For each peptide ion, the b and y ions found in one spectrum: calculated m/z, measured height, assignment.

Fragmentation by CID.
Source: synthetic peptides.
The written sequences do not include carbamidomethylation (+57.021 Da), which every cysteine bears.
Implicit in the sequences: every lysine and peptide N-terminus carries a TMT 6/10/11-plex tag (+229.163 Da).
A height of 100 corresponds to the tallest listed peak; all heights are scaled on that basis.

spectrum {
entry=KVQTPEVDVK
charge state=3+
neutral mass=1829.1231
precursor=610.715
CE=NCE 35
#m/z;rel_int;annotation
294.218;7;b1++
343.752;9;b2++
345.223;1;y4++
376.276;32;y1
407.781;49;b3++
458.305;59;b4++
475.344;63;y2
506.831;27;b5++
508.795;5;y7++
571.353;38;b6++
572.824;7;y8++
587.428;9;b1
590.371;65;y3
620.887;6;b7++
622.358;2;y9++
678.400;100;b8++
686.497;6;b2
689.440;22;y4
727.935;9;b9++
814.555;11;b3
818.482;8;y5
915.603;48;b4
1016.583;6;y7
1141.698;1;b6
1144.641;1;y8
1240.767;1;b7
1243.710;2;y9
1355.793;2;b8
}

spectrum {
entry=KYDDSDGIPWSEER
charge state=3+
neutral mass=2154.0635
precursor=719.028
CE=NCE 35
#m/z;rel_int;annotation
294.218;2;b1++
304.162;13;y2
375.749;2;b2++
402.188;6;y6++
433.204;50;y3
490.776;47;b4++
520.236;7;y4
534.292;4;b5++
587.428;2;b1
591.806;100;b6++
620.317;48;b7++
676.859;40;b8++
703.297;5;y12++
706.315;5;y5
725.385;3;b9++
784.829;2;y13++
803.368;59;y6
818.425;4;b10++
861.941;3;b11++
865.518;2;b3
916.452;2;y7
926.462;14;b12++
973.474;41;y8
980.545;3;b4
990.983;13;b13++
1088.501;2;y9
1175.533;17;y10
1182.604;3;b6
1239.626;4;b7
1290.560;9;y11
1352.710;12;b8
}

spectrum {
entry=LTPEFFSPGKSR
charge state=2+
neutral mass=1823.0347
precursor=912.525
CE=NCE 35
#m/z;rel_int;annotation
262.151;2;y2
343.254;31;b1
444.302;55;b2
577.830;4;y8++
619.409;5;y3
642.351;8;y9++
670.397;25;b4
676.430;4;y4
690.877;23;y10++
741.401;36;y11++
773.483;26;y5
781.953;9;b10++
817.466;15;b5
825.469;12;b11++
860.515;70;y6
964.534;14;b6
1007.584;14;y7
1051.566;14;b7
1154.652;23;y8
1283.695;3;y9
1380.747;100;y10
1481.795;44;y11
1562.898;3;b10
1649.930;12;b11
}

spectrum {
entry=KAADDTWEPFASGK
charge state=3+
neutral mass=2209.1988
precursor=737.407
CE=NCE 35
#m/z;rel_int;annotation
217.152;2;y2++
376.276;3;y1
418.247;15;y6++
422.768;17;b4++
433.297;12;y2
480.282;38;b5++
520.329;24;y3
530.806;9;b6++
587.428;1;b1
591.366;20;y4
623.845;13;b7++
688.367;100;b8++
810.427;10;b10++
835.488;70;y6
844.529;2;b4
845.946;19;b11++
889.462;4;b12++
917.972;2;b13++
959.556;3;b5
964.530;7;y7
1060.604;3;b6
1150.609;2;y8
1246.683;4;b7
1251.657;7;y9
1366.684;3;y10
1375.726;15;b8
}